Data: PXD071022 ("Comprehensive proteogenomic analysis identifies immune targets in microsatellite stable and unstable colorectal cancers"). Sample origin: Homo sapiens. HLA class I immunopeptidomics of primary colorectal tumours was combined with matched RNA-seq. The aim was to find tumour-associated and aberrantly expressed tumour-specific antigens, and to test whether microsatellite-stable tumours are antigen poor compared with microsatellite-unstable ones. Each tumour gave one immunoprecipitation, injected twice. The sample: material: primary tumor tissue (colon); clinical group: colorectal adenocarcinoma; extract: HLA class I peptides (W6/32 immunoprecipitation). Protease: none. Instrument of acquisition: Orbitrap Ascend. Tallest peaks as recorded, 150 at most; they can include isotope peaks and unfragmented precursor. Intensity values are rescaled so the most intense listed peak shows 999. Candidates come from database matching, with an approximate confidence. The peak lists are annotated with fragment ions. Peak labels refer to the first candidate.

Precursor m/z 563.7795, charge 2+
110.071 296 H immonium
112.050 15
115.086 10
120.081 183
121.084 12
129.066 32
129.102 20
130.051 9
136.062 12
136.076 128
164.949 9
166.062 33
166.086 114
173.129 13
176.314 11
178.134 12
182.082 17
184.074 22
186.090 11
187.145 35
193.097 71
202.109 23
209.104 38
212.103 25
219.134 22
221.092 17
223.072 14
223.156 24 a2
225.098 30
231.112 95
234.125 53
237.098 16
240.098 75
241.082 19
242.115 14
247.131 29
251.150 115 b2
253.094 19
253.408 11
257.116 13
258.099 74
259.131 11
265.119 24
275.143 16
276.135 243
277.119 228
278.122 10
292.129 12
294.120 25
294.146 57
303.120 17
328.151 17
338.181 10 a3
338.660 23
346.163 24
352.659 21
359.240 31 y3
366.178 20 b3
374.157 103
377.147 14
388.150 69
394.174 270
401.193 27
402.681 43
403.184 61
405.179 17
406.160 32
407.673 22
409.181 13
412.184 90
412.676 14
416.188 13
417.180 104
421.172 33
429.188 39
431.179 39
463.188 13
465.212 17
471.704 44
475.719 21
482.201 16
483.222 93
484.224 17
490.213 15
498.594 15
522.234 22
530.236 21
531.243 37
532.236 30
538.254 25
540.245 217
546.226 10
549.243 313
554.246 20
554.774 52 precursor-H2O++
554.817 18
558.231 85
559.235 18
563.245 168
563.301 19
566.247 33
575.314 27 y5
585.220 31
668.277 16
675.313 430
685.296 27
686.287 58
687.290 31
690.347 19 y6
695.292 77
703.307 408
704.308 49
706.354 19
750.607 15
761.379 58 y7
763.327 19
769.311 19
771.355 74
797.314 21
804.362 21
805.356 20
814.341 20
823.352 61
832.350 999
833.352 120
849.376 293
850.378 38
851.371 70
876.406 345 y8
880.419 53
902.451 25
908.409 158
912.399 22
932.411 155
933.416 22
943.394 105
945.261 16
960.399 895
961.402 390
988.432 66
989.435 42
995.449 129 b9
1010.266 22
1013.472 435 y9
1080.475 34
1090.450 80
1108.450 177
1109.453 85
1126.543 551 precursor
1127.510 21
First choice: IHDADSEARI
Conf.: 99%
PTMs: none
Monoisotopic mass: 1125.5415 Da
Precursor mass error: +2.7 ppm
Protein's organism: Homo sapiens
Measured neutral mass: 1125.544 Da
Order taken from the database: S6-E7, A8-R9
Probable co-eluting peptide: HHHAGYEQF/2 at m/z 563.25, with y1 166.09, y2 294.15, b3 412.18, b4 483.22, b5 540.25, b6 703.31, b7 832.35, y7 851.37, y8 988.43